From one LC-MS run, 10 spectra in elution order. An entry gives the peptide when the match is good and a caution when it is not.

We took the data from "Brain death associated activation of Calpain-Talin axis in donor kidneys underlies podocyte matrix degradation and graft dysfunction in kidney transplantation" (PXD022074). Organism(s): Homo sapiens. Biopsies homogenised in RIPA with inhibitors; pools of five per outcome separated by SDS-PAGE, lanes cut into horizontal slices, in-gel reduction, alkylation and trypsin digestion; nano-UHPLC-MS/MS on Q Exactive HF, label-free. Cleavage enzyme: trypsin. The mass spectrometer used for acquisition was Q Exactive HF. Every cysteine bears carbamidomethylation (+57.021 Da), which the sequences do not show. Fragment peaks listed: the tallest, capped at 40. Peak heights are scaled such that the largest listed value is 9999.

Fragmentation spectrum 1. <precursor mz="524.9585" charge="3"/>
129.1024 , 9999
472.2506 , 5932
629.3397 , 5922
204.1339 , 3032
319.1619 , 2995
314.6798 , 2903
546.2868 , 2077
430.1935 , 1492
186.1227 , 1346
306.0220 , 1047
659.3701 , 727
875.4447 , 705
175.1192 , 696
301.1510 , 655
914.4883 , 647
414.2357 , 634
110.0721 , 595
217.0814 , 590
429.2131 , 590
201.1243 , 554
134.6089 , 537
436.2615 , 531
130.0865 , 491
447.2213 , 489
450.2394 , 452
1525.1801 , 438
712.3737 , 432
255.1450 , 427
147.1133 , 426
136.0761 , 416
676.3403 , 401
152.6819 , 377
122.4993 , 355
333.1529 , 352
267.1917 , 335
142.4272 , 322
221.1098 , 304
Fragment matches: 147.1133 [y1], 204.1339 [y2], 319.1619 [y3], 447.2213 [y4], 546.2868 [y5], 659.3701 [y6], 875.4447 [y8], 186.1227 [b2], 301.1510 [b3], 414.2357 [b4], 914.4883 [b9], 129.1024 [y1-H2O], 130.0865 [y1-NH3], 430.1935 [y4-NH3]
What it could be: {"GKDIKGVSEIVQN[+0.9840]GK": "99%"}
Order not fixed by the main ion series: G1-K2, K5-V7, S8-E9

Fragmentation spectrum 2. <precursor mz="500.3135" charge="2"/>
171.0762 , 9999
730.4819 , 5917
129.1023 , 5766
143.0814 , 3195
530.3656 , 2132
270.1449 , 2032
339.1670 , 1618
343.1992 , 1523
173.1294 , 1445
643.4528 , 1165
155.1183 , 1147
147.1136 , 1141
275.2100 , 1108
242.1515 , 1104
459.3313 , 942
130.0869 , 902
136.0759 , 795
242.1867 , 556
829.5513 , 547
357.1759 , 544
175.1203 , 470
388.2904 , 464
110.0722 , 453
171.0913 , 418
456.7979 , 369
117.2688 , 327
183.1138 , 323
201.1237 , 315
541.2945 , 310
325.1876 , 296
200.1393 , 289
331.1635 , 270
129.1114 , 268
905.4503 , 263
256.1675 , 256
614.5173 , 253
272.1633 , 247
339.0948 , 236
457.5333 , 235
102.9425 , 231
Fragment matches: 147.1136 [y1], 275.2100 [y2], 388.2904 [y3], 459.3313 [y4], 530.3656 [y5], 643.4528 [y6], 730.4819 [y7], 829.5513 [y8], 171.0762 [b2], 270.1449 [b3], 357.1759 [b4], 541.2945 [b6], 129.1023 [y1-H2O], 130.0869 [y1-NH3], 339.1670 [b4-H2O], 143.0814 [a2], 242.1515 [a3], 173.1294 [internal-SL-CO], 183.1138 [internal-SL-H2O], 201.1237 [internal-SL], 242.1867 [internal-LK], 256.1675 [internal-LAA], 343.1992 [internal-SLAA]
What it could be: {"[+26.0157]-SGVSLAALKK": "65%"}

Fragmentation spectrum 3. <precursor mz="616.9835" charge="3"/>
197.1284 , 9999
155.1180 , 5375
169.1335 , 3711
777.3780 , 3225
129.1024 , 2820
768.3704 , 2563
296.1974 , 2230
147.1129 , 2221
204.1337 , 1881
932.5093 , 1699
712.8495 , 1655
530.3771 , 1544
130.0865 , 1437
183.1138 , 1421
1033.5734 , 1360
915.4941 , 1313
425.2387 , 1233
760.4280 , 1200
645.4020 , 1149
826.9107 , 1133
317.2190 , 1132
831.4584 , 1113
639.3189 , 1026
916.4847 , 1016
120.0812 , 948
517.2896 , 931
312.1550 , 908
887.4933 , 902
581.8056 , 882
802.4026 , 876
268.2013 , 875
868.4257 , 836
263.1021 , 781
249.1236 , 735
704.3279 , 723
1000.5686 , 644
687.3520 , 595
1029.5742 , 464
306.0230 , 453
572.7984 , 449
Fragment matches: 147.1129 [y1], 530.3771 [y4], 645.4020 [y5], 760.4280 [y6], 831.4584 [y7], 932.5093 [y8], 1033.5734 [y9], 517.2896 [y9(2+)], 581.8056 [y10(2+)], 639.3189 [y11(2+)], 712.8495 [y12(2+)], 777.3780 [y13(2+)], 826.9107 [y14(2+)], 197.1284 [b2], 296.1974 [b3], 425.2387 [b4], 129.1024 [y1-H2O], 130.0865 [y1-NH3], 915.4941 [y8-NH3], 572.7984 [y10-H2O(2+)], 704.3279 [y12-NH3(2+)], 768.3704 [y13-H2O(2+)], 169.1335 [a2], 268.2013 [a3], 263.1021 [internal-FD], 120.0812 [immonium F]
What it could be: {"[+26.0157]-LGVEFDETTADDRKVK": "80%"}

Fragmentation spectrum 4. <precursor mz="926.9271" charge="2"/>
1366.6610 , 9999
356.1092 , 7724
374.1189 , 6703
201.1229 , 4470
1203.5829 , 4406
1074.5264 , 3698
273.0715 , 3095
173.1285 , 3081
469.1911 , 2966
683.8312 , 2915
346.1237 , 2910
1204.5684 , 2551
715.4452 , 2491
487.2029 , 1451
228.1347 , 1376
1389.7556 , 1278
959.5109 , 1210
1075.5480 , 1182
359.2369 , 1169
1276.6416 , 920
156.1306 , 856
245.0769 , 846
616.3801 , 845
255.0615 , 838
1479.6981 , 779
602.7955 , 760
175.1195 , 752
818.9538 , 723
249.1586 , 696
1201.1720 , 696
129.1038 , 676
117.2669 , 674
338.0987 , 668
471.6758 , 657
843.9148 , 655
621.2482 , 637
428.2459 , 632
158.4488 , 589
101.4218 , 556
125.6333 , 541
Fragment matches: 175.1195 [y1], 359.2369 [y3], 616.3801 [y5], 715.4452 [y6], 959.5109 [y8], 1074.5264 [y9], 1203.5829 [y10], 1366.6610 [y11], 683.8312 [y11(2+)], 273.0715 [b2], 374.1189 [b3], 487.2029 [b4], 255.0615 [b2-H2O], 356.1092 [b3-H2O], 469.1911 [b4-H2O], 245.0769 [a2], 346.1237 [a3]
What it could be: {"[+42.0106]-DDTIYEDEDVKEAIR": "70%"}

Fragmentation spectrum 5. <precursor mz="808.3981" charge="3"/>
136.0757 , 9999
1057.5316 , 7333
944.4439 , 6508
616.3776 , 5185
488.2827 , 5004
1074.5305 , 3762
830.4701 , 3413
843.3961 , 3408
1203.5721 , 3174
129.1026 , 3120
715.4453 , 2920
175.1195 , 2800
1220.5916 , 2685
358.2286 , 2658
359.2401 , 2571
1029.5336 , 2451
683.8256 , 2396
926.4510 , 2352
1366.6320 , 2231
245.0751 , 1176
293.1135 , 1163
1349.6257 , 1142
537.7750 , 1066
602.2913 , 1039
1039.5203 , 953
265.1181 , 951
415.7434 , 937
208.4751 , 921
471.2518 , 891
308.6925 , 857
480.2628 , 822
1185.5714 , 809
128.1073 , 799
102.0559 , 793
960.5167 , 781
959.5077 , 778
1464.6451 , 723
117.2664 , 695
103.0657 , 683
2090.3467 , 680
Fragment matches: 175.1195 [y1], 359.2401 [y3], 488.2827 [y4], 616.3776 [y5], 308.6925 [y5(2+)], 715.4453 [y6], 358.2286 [y6(2+)], 830.4701 [y7], 415.7434 [y7(2+)], 959.5077 [y8], 480.2628 [y8(2+)], 1074.5305 [y9], 537.7750 [y9(2+)], 1203.5721 [y10], 602.2913 [y10(2+)], 1366.6320 [y11], 683.8256 [y11(2+)], 843.3961 [b7], 944.4439 [b8], 1057.5316 [b9], 1220.5916 [b10], 1349.6257 [b11], 1464.6451 [b12], 471.2518 [y4-NH3], 1185.5714 [y10-H2O], 926.4510 [b8-H2O], 1039.5203 [b9-H2O], 128.1073 [a1], 1029.5336 [a9], 245.0751 [internal-ED], 265.1181 [internal-YE-CO], 293.1135 [internal-YE], 102.0559 [immonium E], 136.0757 [immonium Y], 960.5167 [y8 iso1]
What it could be: {"[+42.0106]-LGLMRDDTIYEDEDVKEAIR": "80%"}

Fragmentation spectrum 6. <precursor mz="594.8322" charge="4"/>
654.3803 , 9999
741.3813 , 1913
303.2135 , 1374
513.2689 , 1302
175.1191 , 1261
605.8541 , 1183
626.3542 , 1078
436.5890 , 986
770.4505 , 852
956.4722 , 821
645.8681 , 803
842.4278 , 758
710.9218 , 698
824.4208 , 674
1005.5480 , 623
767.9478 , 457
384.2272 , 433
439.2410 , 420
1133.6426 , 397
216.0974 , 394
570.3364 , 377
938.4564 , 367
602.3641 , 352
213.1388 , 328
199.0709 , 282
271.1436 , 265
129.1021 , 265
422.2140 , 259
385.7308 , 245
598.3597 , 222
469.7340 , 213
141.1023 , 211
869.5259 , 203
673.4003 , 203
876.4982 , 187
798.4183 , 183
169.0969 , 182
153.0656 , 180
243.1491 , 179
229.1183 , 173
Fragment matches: 175.1191 [y1], 303.2135 [y2], 602.3641 [y5], 673.4003 [y6], 770.4505 [y7], 385.7308 [y7(2+)], 869.5259 [y8], 570.3364 [y10(2+)], 605.8541 [y11(2+)], 654.3803 [y12(2+)], 436.5890 [y12(3+)], 710.9218 [y13(2+)], 767.9478 [y14(2+)], 271.1436 [b2], 384.2272 [b3], 513.2689 [b4], 626.3542 [b5], 741.3813 [b6], 842.4278 [b7], 956.4722 [b8], 645.8681 [y12-NH3(2+)], 824.4208 [b7-H2O], 938.4564 [b8-H2O], 243.1491 [a2], 598.3597 [a5], 141.1023 [internal-PA-CO], 169.0969 [internal-PA], 216.0974 [internal-TN], 229.1183 [internal-LD], 439.2410 [internal-PANR]
What it could be: {"[+26.0157]-PFLELDTNLPANRVPAGLEKR": "90%"}
Order not fixed by the main ion series: P1-F2, N12-R13, G17-E19

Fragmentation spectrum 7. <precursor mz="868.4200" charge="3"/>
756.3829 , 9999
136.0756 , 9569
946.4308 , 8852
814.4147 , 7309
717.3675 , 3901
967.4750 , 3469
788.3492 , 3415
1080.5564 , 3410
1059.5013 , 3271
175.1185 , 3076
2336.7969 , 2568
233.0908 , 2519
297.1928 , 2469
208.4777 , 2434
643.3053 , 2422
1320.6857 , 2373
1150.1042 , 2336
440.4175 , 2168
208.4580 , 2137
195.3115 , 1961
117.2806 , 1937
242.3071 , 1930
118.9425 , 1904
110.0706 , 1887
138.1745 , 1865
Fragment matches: 175.1185 [y1], 717.3675 [y5], 946.4308 [y7], 1059.5013 [y8], 643.3053 [b5], 756.3829 [b6], 967.4750 [b9], 1080.5564 [b10], 136.0756 [immonium Y]
What it could be: {"EEN[+0.9840]RIIPGGIYDADLNDEWVQR": "60%", "EEDRIIPGGIYNADLNDEWVQR via the M+1 peak": "25%"}
The fragments do not clearly separate these candidates.

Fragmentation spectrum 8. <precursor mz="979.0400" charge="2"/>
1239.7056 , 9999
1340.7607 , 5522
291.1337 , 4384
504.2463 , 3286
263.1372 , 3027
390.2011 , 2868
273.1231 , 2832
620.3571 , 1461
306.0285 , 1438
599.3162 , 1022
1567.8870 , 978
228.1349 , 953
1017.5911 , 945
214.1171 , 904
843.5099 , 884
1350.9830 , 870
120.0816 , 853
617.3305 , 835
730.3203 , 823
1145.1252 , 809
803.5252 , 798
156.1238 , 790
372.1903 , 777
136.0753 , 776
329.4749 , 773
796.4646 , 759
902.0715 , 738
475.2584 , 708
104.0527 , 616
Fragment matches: 475.2584 [y4], 843.5099 [y8], 1239.7056 [y12], 620.3571 [y12(2+)], 1340.7607 [y13], 1567.8870 [y15], 291.1337 [b2], 390.2011 [b3], 504.2463 [b4], 617.3305 [b5], 273.1231 [b2-H2O], 372.1903 [b3-H2O], 599.3162 [b5-H2O], 263.1372 [a2], 214.1171 [internal-VN], 228.1349 [internal-NI], 120.0816 [immonium F]
What it could be: {"[+42.0106]-TFVNITPAEVGVLVGKDR": "40%"}

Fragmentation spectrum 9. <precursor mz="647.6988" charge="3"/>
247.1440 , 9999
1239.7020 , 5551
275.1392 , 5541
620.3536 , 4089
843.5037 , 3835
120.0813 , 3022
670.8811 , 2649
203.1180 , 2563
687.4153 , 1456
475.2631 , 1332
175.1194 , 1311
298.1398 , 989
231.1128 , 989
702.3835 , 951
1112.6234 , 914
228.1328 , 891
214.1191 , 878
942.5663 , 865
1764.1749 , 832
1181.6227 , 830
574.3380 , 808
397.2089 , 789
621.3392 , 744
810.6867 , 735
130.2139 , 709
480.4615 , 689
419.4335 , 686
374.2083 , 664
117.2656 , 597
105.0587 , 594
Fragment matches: 175.1194 [y1], 475.2631 [y4], 574.3380 [y5], 687.4153 [y6], 843.5037 [y8], 942.5663 [y9], 1239.7020 [y12], 620.3536 [y12(2+)], 670.8811 [y13(2+)], 275.1392 [b2], 374.2083 [b3], 702.3835 [b6], 247.1440 [a2], 214.1191 [internal-VN], 228.1328 [internal-NI], 298.1398 [internal-PAE], 397.2089 [internal-PAEV], 120.0813 [immonium F]
What it could be: {"[+26.0157]-TFVNITPAEVGVLVGKDR": "85%"}
Order not fixed by the main ion series: T1-F2, N4-I5, P7-E9, G11-V12, G15-D17

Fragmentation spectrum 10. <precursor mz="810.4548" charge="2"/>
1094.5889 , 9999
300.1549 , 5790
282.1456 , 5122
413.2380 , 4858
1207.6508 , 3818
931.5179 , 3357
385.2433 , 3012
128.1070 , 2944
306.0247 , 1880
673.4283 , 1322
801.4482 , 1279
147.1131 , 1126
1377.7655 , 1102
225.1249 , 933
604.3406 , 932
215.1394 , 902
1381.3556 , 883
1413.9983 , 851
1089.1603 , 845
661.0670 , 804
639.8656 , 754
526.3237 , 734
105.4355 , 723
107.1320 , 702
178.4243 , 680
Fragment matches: 147.1131 [y1], 673.4283 [y6], 931.5179 [y8], 1094.5889 [y9], 1207.6508 [y10], 604.3406 [y10(2+)], 1377.7655 [y12], 300.1549 [b3], 413.2380 [b4], 526.3237 [b5], 225.1249 [b2-H2O], 282.1456 [b3-H2O], 128.1070 [a1], 215.1394 [a2], 385.2433 [a4], 801.4482 [parent-H2O(2+)]
What it could be: {"[+42.0106]-ISGLIYEETRGVLK": "90%"}
Order not fixed by the main ion series: I1-S2, T9-L13